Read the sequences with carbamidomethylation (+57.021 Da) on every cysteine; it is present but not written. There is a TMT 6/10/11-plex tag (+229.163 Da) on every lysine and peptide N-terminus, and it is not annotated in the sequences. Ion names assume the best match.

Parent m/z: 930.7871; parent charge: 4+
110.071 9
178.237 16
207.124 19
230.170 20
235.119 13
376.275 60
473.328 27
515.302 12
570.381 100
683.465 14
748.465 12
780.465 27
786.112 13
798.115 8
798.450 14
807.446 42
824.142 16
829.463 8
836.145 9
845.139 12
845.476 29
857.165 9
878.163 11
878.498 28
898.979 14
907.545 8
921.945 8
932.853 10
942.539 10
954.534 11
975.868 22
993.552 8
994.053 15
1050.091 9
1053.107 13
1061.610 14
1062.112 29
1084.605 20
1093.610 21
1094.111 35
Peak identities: 376.275: y1, 473.328: y2, 570.381: y3, 683.465: y4, 515.302: b3, 829.463: b6, 942.539: b7, 780.465: b10^2, 993.552: b14^2, 1050.091: b15^2, 1093.610: b16^2, 807.446: b18^3, 845.139: b19^3, 878.163: b20^3, 1084.605: b16-H2O^2, 207.124: PH-CO internal, 235.119: PH internal, 110.071: H immonium, 230.170: tag ion, 845.476: b19^3 M+1, 878.498: b20^3 M+1, 994.053: b14^2 M+1, 1094.111: b16^2 M+1
Match: AVDQSVLLM[+15.9949]KPEAELSPHLVYELLPPK - 0.99
PTMs: oxidation on M9 | Elemental formula: C163[13C]12H286N35[15N]3O47S | Share of listed intensity explained: 71% | Bond coverage: 14 of 26 | Organism: Felis catus | Precursor neutral mass: 3719.119 Da

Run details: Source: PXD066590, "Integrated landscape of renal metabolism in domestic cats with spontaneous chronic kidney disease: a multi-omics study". Taxonomy: Felis catus. Enzyme: trypsin. Data were collected on Orbitrap Fusion Lumos.